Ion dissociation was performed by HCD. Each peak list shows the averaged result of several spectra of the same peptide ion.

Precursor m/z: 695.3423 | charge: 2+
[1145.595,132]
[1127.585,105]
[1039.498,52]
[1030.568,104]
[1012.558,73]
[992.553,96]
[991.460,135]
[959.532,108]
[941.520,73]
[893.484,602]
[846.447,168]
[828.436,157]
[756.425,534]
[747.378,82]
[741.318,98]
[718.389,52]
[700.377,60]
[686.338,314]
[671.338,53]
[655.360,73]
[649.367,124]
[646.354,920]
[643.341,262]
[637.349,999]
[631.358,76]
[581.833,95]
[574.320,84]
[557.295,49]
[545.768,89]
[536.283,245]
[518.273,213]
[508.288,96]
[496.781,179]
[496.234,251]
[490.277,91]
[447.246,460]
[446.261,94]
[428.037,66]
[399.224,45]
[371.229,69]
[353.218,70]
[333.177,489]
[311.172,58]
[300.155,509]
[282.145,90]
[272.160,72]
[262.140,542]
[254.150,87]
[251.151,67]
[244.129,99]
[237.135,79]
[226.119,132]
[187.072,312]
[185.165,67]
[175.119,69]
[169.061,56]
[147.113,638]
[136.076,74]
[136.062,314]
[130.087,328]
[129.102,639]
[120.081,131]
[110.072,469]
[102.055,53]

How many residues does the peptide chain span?
12 residues in total.

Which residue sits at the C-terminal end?
K, lysine.

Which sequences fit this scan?
1. EGLVHIS[Phospho]QIADK | 0.99

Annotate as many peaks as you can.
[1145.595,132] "b11-H3PO4"
[1127.585,105] "unknown"
[1039.498,52] "b9-H2O"
[1030.568,104] "b10-H3PO4"
[1012.558,73] "unknown"
[992.553,96] "y9-H3PO4"
[991.460,135] "y8"
[959.532,108] "b9-H3PO4"
[941.520,73] "unknown"
[893.484,602] "y8-H3PO4"
[846.447,168] "b8-H3PO4"
[828.436,157] "unknown"
[756.425,534] "y7-H3PO4"
[747.378,82] "unknown"
[741.318,98] "y6"
[718.389,52] "b7-H3PO4"
[700.377,60] "unknown"
[686.338,314] "precursor-H2O 2+"
[671.338,53] "unknown"
[655.360,73] "unknown"
[649.367,124] "b6"
[646.354,920] "precursor-H3PO4 2+"
[643.341,262] "y6-H3PO4"
[637.349,999] "unknown"
[631.358,76] "b6-H2O"
[581.833,95] "y11-H3PO4 2+"
[574.320,84] "y5"
[557.295,49] "y5-NH3"
[545.768,89] "y9 2+"
[536.283,245] "b5"
[518.273,213] "b5-H2O"
[508.288,96] "a5"
[496.781,179] "y9-H3PO4 2+"
[496.234,251] "y8 2+"
[490.277,91] "unknown"
[447.246,460] "y8-H3PO4 2+"
[446.261,94] "y4"
[428.037,66] "unknown"
[399.224,45] "b4"
[371.229,69] "a4"
[353.218,70] "unknown"
[333.177,489] "y3"
[311.172,58] "unknown"
[300.155,509] "b3"
[282.145,90] "b3-H2O"
[272.160,72] "a3"
[262.140,542] "y2"
[254.150,87] "unknown"
[251.151,67] "int(HI)"
[244.129,99] "y2-H2O"
[237.135,79] "int(VH)"
[226.119,132] "unknown"
[187.072,312] "b2"
[185.165,67] "unknown"
[175.119,69] "unknown"
[169.061,56] "b2-H2O"
[147.113,638] "y1"
[136.076,74] "unknown"
[136.062,314] "unknown"
[130.087,328] "y1-NH3"
[129.102,639] "y1-H2O"
[120.081,131] "unknown"
[110.072,469] "immonium H"
[102.055,53] "a1"

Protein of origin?
Polyribonucleotide nucleotidyltransferase (pnp, P05055), residues 646 to 657.

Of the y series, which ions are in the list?
y1, y2, y3, y4, y5, y6, y8 and y9.